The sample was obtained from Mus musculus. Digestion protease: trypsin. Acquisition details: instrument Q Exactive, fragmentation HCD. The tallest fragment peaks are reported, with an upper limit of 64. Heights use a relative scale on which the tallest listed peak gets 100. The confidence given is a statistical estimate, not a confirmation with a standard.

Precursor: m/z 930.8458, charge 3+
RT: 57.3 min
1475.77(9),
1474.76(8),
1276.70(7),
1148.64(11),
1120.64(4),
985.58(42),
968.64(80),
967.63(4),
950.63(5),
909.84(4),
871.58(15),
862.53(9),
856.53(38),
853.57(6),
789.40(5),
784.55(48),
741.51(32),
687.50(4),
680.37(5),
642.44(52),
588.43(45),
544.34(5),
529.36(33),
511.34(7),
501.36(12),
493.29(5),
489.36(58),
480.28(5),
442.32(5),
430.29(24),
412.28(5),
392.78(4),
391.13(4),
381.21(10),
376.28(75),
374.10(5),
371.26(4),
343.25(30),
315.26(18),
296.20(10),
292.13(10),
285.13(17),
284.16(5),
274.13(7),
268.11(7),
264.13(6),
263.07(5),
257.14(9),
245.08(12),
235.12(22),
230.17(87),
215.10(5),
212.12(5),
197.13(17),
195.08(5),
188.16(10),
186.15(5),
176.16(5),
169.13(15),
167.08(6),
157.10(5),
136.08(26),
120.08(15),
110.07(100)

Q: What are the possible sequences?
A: {"[TMT6plex]-LSVLVDEYQM[Oxidation]DFHPSPVVLK[TMT6plex]": "high"}

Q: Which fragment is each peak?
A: y1 = 376.28, y2 = 489.36, y3 = 588.43, y4 = 687.50, y5 = 784.55, y5 2+ = 392.78, y6 = 871.58, y7 = 968.64, b1 = 343.25, b2 = 430.29, b3 = 529.36, b4 = 642.44, b5 = 741.51, b6 = 856.53, b7 = 985.58, b8 = 1148.64, b9 = 1276.70, y6-H2O = 853.57, y7-H2O = 950.63, y8-H2O 2+ = 544.34, b2-H2O = 412.28, b3-H2O = 511.34, b11-CH4SO = 1474.76, a1 = 315.26, a3 = 501.36, a8 = 1120.64, PV-CO internal = 169.13, PV internal = 197.13, VD internal = 215.10, HP internal = 235.12, DE internal = 245.08, FH-CO internal = 257.14, M[Oxidation]D internal = 263.07, YQ-CO internal = 264.13, SPV internal = 284.16, FH internal = 285.13, YQ internal = 292.13, PVV internal = 296.20, PSPV internal = 381.21, QM[Oxidation]D internal = 391.13, PSPVV internal = 480.28, imm. H = 110.07, imm. F = 120.08, imm. Y = 136.08, cleaved tag = 230.17, b11-CH4SO isotope = 1475.77